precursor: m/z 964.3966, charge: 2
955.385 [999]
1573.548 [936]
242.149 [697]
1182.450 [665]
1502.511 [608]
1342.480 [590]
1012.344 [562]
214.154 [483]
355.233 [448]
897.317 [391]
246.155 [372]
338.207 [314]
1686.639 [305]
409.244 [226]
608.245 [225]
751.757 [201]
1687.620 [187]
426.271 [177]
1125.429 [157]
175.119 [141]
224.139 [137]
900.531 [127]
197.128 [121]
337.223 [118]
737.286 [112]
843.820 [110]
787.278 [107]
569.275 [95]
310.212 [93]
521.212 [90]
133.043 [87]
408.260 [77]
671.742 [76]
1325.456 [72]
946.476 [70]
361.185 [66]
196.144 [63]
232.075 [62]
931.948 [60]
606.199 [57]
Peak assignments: 955.39 prec-H2O++; 1573.55 y13; 242.15 b2; 1182.45 y10; 1502.51 y12; 1342.48 y11; 1012.34 y8; 214.15 a2; 355.23 b3; 897.32 y7; 246.16 y2; 338.21 b3-NH3; 1686.64 y14; 409.24 b4-NH3; 608.25 y5; 751.76 y12++; 426.27 b4; 1125.43 y9; 175.12 y1; 224.14 b2-H2O; 337.22 b3-H2O; 737.29 y6; 843.82 y14++; 787.28 y13++; 569.28 b5-NH3; 521.21 y4; 133.04 imm. C(cam); 408.26 b4-H2O; 671.74 y11++; 1325.46 y11-NH3; 361.19 y3; 232.08 int. AC(+57.02)
First choice: QLIAC(+57.02)C(+57.02)GLDC(+57.02)ESC(+57.02)DAR (very strong)
Mods: carbamidomethylation on C5, carbamidomethylation on C6, carbamidomethylation on C10 and carbamidomethylation on C13
Chemical formula: C73H122N24O29S4
Mass error: +4.9 ppm
Share of listed intensity explained: 93%
Bond coverage: 14 of 15
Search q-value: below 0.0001
Stretches of unproven order: Q1-L2

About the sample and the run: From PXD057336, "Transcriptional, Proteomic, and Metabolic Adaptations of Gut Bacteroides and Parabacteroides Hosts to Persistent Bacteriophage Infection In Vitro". Enzymatic digestion was performed using trypsin. Run on Orbitrap Exploris 480, fragmented with HCD.